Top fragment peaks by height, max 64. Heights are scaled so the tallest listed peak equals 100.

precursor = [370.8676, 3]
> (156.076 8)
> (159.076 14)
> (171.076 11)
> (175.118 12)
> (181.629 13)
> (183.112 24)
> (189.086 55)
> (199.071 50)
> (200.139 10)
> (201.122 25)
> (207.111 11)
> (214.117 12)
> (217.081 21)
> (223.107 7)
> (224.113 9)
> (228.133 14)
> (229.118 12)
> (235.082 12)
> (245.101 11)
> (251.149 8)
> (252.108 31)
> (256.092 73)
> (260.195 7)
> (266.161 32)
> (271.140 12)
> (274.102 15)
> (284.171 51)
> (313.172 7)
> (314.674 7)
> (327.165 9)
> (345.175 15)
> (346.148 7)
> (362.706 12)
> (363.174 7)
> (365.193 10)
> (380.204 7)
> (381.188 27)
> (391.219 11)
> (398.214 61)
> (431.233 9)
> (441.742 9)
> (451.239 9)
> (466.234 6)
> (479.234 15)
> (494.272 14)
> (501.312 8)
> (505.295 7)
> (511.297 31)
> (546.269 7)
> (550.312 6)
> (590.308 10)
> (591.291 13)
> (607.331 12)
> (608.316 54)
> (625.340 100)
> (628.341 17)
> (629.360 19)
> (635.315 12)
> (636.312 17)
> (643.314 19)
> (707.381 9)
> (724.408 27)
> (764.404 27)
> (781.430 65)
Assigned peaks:
y2 +HK: 284.171
y3 +N: 398.214
y4 +I: 511.297
y5 +N: 625.340
y5(2+): 313.172
y6 +V: 724.408
y6(2+): 362.706
y7 +G: 781.430
y7(2+): 391.219
y8(2+) +T: 441.742
b2 +ID: 229.118
y2-18: 266.161
y3-18: 380.204
y3-17: 381.188
y4-17: 494.272
y5-17: 608.316
y6-17: 707.381
y7-17: 764.404
a2: 201.122
prec-17(3+): 365.193
int. TG: 159.076
int. DT-28: 189.086
int. DT-18: 199.071
int. NI-28: 200.139
int. VN: 214.117
int. DT: 217.081
int. NH-28: 224.113
int. NI: 228.133
int. NH: 252.108
int. DTG-18: 256.092
int. GVN: 271.140
int. DTG: 274.102
int. NINH: 479.234
Candidate sequences:
1) IDTGVNINHK (99%)
Modified residues: none | Chemical formula: C47H79N15O16 | Monoisotopic mass: 1109.5829 Da | Mass error: -1.8 ppm | Share of listed intensity explained: 73% | Bond coverage: 7 of 9 | Source protein: Cerevisin (PRB1, P09232) | Residues: 324-333 | Protein's organism: Saccharomyces cerevisiae | Cleavage: one end was not made by the enzyme | Order not fixed by the main ion series: I1-D2, H9-K10

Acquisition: Species of origin: Saccharomyces cerevisiae. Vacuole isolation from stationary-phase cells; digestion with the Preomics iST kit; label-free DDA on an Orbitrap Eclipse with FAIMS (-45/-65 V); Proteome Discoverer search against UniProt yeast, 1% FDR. Recorded for this sample: strain: BY4741; material: isolated vacuoles; genotype: wild type; time: stationary phase. Proteins were digested with trypsin. The fragmentation method was HCD, and the measurements were made on Orbitrap Eclipse.